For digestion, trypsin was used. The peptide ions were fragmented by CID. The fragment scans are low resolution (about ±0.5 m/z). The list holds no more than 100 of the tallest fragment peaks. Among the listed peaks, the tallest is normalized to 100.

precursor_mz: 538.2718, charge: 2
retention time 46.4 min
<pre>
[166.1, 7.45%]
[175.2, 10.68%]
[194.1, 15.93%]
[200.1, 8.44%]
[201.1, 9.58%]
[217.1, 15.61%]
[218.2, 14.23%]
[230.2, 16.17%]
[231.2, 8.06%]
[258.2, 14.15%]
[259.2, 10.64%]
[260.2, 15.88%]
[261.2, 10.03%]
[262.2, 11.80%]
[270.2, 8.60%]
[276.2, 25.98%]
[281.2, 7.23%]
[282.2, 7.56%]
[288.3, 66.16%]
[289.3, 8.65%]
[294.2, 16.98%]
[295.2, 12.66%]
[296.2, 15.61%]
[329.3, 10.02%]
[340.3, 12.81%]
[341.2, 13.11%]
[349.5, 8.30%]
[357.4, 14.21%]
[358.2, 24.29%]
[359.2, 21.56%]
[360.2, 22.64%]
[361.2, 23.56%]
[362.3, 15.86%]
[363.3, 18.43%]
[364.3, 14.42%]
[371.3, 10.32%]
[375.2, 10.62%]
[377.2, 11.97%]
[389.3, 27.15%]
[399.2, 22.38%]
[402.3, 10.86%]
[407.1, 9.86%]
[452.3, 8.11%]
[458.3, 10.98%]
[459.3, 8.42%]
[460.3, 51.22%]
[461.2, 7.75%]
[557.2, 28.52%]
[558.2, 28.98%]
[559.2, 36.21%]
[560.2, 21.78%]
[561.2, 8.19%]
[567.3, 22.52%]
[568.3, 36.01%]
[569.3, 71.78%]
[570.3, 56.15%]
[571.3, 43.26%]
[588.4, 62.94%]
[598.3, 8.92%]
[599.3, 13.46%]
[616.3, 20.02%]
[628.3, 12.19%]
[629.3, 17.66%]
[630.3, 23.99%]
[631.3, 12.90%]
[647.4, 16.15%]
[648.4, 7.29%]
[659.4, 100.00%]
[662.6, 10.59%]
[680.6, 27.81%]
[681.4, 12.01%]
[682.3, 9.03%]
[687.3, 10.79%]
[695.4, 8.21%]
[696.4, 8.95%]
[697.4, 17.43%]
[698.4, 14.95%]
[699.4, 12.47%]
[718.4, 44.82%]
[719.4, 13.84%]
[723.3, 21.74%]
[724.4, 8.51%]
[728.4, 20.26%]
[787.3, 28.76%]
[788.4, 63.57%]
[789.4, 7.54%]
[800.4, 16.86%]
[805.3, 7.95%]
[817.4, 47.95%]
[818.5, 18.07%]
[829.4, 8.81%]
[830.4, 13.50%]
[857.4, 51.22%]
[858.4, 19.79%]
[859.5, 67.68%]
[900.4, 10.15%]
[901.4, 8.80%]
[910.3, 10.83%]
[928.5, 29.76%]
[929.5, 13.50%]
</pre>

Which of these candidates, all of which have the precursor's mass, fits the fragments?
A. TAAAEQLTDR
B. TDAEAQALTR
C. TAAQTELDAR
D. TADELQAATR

Option B: TDAEAQALTR. b and y ions with a match: 3 for A, 15 for B, 5 for C and 8 for D.

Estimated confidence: high
Peak annotations: y1+ (175.2), b2+ (217.1), y2-H2O+ (258.2), a3+ (260.2), b3-H2O+ (270.2), y2+ (276.2), b3+ (288.3), y3-H2O+ (371.3), y3+ (389.3), b4-H2O+ (399.2), y4+ (460.3), y4+ M+1 (461.2), y5+ (588.4), b6+ (616.3), y6+ (659.4), b7+ (687.3), y7+ (788.4), y7+ M+1 (789.4), b8+ (800.4), y8+ (859.5)